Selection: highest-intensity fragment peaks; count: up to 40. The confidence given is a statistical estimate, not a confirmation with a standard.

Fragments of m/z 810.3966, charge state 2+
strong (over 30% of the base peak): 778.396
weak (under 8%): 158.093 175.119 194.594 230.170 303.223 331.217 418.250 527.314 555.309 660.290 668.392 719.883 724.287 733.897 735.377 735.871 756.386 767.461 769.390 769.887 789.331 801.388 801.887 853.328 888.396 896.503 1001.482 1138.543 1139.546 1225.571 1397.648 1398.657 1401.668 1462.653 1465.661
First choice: [+229.1629]-TSHLVEM[+15.9949]C[+57.0215]GQGR [very strong, 99%]
PTMs: a TMT 6/10/11-plex tag on the N-terminus, oxidation on M7 and carbamidomethylation on C8
Molecular formula: C62[13C]4H111N20[15N]O22S2
Precursor mass error: +1.7 ppm
Bond coverage: 7 of 11
Source protein: ABC transporter ATP-binding protein (DQK91_11760, A0A6P1ZJG6)
Residues: 95-106
Measured neutral mass: 1618.779 Da
Identified fragments: y1-NH3 158.093, y1 175.119, intact tag 230.170, a1 303.223, b1 331.217, b2 418.250, a3 527.314, b3 555.309, y6-CH4SO 660.290, b4 668.392, y6 724.287, b5 767.461, parent-CH4SO²⁺ 778.396, y7-CH4SO 789.331, parent-H2O²⁺ 801.388, parent-NH3²⁺ 801.887, y7 853.328, y8-CH4SO 888.396, b6 896.503, y9-CH4SO 1001.482, y10-CH4SO 1138.543, y10-CH4SO 13C 1139.546, y11-CH4SO 1225.571

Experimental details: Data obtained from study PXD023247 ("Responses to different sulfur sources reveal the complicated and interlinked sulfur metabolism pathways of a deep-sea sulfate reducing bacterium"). The sample was taken from Oceanidesulfovibrio marinus. Experimental condition: run type: fraction series; strain: CS1; material: cells. Proteins were cut into peptides with trypsin. Spectra were recorded on Q Exactive Plus using HCD fragmentation.